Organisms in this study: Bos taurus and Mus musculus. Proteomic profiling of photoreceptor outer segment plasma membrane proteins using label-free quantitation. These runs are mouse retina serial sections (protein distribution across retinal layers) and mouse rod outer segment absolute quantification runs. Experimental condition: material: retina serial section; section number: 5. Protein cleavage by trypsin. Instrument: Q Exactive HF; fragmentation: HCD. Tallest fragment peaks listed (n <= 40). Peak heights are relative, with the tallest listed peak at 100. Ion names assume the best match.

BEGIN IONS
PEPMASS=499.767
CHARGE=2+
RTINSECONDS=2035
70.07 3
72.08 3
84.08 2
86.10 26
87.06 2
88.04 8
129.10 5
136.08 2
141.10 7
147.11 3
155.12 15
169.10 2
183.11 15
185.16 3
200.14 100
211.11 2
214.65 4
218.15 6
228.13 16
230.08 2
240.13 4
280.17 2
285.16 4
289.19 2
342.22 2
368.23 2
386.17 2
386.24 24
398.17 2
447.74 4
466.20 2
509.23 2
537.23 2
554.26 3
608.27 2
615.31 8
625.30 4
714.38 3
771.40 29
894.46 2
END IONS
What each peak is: 147.11 y1 | 218.15 y2 | 289.19 y3 | 386.24 y4 | 615.31 y6 | 714.38 y7 | 771.40 y8 | 228.13 b2 | 285.16 b3 | 129.10 y1-H2O | 368.23 y4-H2O | 211.11 b2-NH3 | 87.06 a1 | 200.14 a2 | 141.10 internal-PA-CO | 169.10 internal-PA | 230.08 internal-DN | 240.13 internal-PAA | 398.17 internal-DNPA | 70.07 P immonium | 72.08 V immonium | 84.08 K-NH3 immonium | 86.10 L/I immonium | 88.04 D immonium
Match: NIGVDNPAAK
Match probability: 99%
Modified residues: none
Elemental formula: C42H71N13O15
Calculated mass: 997.5193 Da
Bonds covered: 7 of 9
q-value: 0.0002
Observed mass: 997.519 Da
Residues the ladder does not order: N1-I2, D5-N6